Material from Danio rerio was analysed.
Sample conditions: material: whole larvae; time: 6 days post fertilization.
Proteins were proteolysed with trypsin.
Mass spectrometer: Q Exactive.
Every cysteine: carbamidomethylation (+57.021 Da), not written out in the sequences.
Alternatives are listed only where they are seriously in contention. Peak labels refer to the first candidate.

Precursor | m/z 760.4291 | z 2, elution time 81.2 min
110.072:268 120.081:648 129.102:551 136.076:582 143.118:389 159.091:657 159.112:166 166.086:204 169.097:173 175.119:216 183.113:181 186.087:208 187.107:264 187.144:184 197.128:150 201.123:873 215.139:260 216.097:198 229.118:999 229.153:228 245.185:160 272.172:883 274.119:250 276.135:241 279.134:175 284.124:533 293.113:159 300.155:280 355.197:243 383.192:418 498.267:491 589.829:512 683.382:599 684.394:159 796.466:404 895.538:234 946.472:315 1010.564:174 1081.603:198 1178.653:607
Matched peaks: 175.119 [y1] | 272.172 [y2] | 498.267 [y4] | 683.382 [y6] | 796.466 [y7] | 895.538 [y8] | 1010.564 [y9] | 1081.603 [y10] | 1178.653 [y11] | 589.829 [y11^2] | 229.118 [b2] | 201.123 [a2] | 169.097 [PA internal] | 284.124 [PAD internal] | 355.197 [KPE internal] | 383.192 [PADV internal]
Candidates:
* IDLPADVLGKPEPR, firm, 99%
Chemical formula: C68H114N18O21
Mass error: +2.0 ppm
Share of listed intensity explained: 52%
Bonds covered: 10 of 13
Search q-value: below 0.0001
Protein: Titin isoform X1 (ttn.1, A0AC58GHJ4)
Protein positions: 7982-7995
Organism: Danio rerio
Measured neutral mass: 1518.844 Da
Residues the ladder does not order: I1-D2, G9-K10, P11-E12